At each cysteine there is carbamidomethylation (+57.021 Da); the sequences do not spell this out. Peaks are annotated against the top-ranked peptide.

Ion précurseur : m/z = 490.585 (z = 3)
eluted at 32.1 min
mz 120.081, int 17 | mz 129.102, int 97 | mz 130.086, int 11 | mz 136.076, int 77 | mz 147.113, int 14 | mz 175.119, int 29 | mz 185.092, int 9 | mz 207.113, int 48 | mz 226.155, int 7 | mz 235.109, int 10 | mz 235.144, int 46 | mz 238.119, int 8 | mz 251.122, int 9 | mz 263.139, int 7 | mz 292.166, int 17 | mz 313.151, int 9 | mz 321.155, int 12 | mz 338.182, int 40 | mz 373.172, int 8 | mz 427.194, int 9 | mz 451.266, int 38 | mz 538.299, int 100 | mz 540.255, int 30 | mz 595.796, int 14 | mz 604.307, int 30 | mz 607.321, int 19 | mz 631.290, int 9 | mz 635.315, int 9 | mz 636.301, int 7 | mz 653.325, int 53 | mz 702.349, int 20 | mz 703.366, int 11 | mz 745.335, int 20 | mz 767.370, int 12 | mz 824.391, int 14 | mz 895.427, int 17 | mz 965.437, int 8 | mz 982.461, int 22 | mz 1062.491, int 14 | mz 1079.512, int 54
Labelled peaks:
136.076 → immonium Y
175.119 → y1
185.092 → int(PS)
226.155 → int(KP)
235.144 → a2
263.139 → b2
292.166 → int(YK)
313.151 → int(PSAG)
321.155 → y2-NH3
338.182 → y2
427.194 → int(PSAGN)
451.266 → y3
538.299 → y4
540.255 → y10++
595.796 → y11-NH3++
604.307 → y11++
635.315 → y5-H2O
636.301 → y5-NH3
653.325 → y5
767.370 → y6
824.391 → y7
895.427 → y8
965.437 → y9-NH3
982.461 → y9
1062.491 → y10-NH3
1079.512 → y10
Candidate sequences:
#1 VYKPSAGNN(deam)SLYR 98%
PTMs: deamidation on N9 | Theoretical neutral mass: 1468.7310 Da

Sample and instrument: The biological source of the sample is Homo sapiens. The digesting enzyme was trypsin. Spectra were acquired by HCD fragmentation.